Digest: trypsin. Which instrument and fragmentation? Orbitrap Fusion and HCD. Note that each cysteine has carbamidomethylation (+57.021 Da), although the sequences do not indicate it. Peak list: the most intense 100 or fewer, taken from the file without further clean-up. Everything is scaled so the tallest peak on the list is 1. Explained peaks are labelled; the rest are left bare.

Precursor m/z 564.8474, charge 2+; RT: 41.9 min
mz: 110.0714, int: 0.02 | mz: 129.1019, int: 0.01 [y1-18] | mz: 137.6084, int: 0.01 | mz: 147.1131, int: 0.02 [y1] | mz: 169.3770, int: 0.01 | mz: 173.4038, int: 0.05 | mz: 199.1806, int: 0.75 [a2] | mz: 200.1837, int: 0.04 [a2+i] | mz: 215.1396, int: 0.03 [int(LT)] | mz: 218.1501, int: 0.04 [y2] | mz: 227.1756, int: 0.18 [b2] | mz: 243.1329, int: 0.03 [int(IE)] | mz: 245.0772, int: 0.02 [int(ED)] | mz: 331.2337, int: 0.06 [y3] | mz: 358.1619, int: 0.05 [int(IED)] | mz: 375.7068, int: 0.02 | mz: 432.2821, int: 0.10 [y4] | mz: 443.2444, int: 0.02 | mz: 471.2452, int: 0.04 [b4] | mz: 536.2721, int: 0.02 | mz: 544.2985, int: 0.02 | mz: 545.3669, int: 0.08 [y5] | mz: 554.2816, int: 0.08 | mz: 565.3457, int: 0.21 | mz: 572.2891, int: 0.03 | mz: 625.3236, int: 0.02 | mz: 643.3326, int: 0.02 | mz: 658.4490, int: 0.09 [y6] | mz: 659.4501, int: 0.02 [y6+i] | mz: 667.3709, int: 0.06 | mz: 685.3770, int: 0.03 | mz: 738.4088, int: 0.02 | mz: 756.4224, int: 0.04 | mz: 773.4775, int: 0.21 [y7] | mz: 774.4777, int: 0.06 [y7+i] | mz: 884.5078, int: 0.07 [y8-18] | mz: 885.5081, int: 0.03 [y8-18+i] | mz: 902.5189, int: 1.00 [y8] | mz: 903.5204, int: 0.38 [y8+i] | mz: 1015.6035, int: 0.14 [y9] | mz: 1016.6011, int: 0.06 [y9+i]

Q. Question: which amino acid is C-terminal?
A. Lysine, symbol K.

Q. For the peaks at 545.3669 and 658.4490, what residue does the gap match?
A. Here the gap is 113.0821, a match for leucine or isoleucine (L/I) with its residue mass of 113.0841.

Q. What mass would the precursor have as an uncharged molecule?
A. 1127.680 Da, calculated as (m/z − 1.00728) × 2.

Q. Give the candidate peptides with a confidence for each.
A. LIEDLLTLAK (secure)

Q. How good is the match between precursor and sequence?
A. m/z calculated: 564.8474. Resulting error: +0.1 ppm.

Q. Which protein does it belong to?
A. histidine kinase (arlS1, A0A0D8FXY9), residues 340 to 349.